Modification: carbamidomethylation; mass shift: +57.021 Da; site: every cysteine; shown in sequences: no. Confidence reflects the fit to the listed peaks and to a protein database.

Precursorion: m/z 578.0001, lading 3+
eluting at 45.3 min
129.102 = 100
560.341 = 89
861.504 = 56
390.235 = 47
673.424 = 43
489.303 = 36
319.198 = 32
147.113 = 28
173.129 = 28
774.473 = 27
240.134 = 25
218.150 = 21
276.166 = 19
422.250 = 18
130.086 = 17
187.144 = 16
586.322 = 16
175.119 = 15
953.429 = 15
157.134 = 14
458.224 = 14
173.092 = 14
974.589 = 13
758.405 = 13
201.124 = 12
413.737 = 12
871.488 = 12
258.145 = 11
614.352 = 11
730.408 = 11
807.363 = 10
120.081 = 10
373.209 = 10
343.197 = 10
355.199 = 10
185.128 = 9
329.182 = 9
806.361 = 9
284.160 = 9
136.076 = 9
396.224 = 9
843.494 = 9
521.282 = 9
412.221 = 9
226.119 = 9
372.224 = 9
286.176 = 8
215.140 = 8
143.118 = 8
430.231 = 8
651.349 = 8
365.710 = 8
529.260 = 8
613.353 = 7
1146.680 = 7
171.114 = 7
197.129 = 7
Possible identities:
1. KEAEKTALSTIAVATAK	0.99
Precursor error: +0.4 ppm
Bond coverage: 14 of 16
Peaks accounted for:
  129.10 y1-H2O
  560.34 y6
  861.50 y9
  390.24 y4
  673.42 y7
  489.30 y5
  319.20 y3
  147.11 y1
  774.47 y8
  240.13 b2-H2O
  218.15 y2
  422.25 y9-H2O 2+
  130.09 y1-NH3
  187.14 int TI-CO
  586.32 b5
  157.13 int AL-CO
  458.22 b4
  173.09 int TA
  974.59 y10
  758.41 b7
  201.12 y2-NH3
  871.49 b8
  258.15 b2
  730.41 a7
  373.21 y4-NH3
  343.20 int AVAT
  185.13 int AL
  329.18 b3
  843.49 y9-H2O
  521.28 b10-H2O 2+
  372.22 y4-H2O
  286.18 int TAL
  215.14 int TI
  143.12 int AV-CO
  430.23 a4
  1146.68 y12
  171.11 int AV
  197.13 int TI-H2O

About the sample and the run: Sample organism: Homo sapiens. The sample: clinical group: histologically normal; time: fetal; material: heart; extract: basic reversed-phase peptide fractionation; method: basic reversed-phase fractionation, LTQ Orbitrap Elite; fraction: 01. The proteins had been digested by trypsin. Fragmentation | HCD.